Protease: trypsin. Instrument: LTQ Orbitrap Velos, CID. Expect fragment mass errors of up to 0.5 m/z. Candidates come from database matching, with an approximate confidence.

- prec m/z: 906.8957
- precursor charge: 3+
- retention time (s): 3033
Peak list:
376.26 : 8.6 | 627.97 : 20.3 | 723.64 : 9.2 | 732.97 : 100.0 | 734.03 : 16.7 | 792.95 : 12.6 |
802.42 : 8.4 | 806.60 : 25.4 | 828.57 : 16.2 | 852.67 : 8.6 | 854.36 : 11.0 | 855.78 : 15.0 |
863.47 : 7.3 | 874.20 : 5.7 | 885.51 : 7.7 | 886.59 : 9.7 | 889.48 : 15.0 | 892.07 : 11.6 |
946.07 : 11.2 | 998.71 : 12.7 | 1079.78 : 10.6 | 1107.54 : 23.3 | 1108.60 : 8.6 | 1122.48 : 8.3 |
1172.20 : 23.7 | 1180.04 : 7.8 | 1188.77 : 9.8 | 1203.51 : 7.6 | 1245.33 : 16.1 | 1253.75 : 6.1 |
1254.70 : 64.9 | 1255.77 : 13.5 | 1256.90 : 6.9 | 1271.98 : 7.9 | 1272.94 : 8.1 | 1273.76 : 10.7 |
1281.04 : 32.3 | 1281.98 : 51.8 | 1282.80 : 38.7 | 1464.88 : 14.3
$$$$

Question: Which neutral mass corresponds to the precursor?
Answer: 2717.665 Da; that is (m/z − 1.00728) times 3.

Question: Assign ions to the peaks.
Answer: y_1 376.26; b_7^2+ 627.97; y_4 723.64; y_9^2+ 732.97; y_15^3+ 792.95; b_8^2+ 806.60; b_3 828.57; y_5 852.67; y_13^2+ 946.07; b_12^2+ 998.71; y_8 1107.54; y_8 isotope 1108.60; b_14^2+ 1122.48; b_15^2+ 1172.20; y_15^2+ 1188.77; b_7 1254.70; b_7 isotope 1255.77; y_9 1464.88

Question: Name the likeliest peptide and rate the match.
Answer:
- [TMT6plex]-IQK[TMT6plex]PTLDK[TMT6plex]PSAETFVK[TMT6plex] (0.99)

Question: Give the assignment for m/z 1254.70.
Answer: mz=1254.70; ion=b_7; description=the first 7 residues (IQKPTLD), charge 1+

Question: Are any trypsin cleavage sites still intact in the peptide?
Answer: None.

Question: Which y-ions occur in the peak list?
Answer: y1, y4, y5, y8, y9, y13 and y15.

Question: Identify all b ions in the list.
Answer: b3, b7, b8, b12, b14 and b15.